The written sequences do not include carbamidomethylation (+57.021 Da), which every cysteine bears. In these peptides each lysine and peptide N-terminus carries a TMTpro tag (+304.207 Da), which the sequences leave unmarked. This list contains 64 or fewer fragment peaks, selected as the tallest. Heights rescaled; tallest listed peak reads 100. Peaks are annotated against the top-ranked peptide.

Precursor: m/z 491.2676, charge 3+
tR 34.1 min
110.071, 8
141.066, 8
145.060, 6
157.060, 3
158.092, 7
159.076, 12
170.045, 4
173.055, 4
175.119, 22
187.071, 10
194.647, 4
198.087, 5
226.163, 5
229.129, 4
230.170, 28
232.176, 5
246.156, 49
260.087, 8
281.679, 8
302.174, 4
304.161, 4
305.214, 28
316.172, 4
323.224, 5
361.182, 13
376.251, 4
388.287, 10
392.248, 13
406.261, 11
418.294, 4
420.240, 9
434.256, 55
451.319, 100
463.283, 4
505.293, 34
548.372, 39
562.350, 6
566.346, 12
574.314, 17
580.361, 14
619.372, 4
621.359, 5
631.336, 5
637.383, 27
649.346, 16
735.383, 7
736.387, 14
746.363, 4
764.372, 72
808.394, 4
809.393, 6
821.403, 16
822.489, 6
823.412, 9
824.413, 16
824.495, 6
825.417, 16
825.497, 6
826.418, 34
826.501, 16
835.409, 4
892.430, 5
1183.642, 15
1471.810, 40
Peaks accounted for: 451.319 [y1 +K]; 226.163 [y1 2+]; 580.361 [y2 +E]; 637.383 [y3 +G]; 434.256 [b1 +E]; 505.293 [b2 +A]; 649.346 [b4 +SG]; 764.372 [b5 +D]; 835.409 [b6 +A]; 892.430 [b7 +G]; 562.350 [y2-H2O]; 281.679 [y2-H2O 2+]; 619.372 [y3-H2O]; 574.314 [b3-H2O]; 631.336 [b4-H2O]; 746.363 [b5-H2O]; 406.261 [a1]; 141.066 [int. AS-H2O]; 145.060 [int. SG]; 159.076 [int. AS]; 173.055 [int. GD]; 187.071 [int. DA]; 260.087 [int. SGD]; 305.214 [intact tag]
Shortlist:
#1 EASGDAGEK (confidence 0.99)
Modifications: only the fixed ones
Calculated mass: 1470.7811 Da
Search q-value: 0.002
Protein match: Nucleolar RNA helicase 2 (Ddx21, Q9JIK5)
Measured neutral mass: 1470.781 Da
Residues the ladder does not order: S3-G4

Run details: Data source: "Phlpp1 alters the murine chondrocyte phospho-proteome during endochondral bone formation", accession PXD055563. Sample source (organism): Mus musculus. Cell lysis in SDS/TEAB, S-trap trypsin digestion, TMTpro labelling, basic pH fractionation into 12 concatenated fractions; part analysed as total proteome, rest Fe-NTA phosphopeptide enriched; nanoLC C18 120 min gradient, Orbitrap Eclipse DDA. The sample: material: chondrocytes; extract: total protein (unenriched); fraction: 02. Protease for the digest: trypsin.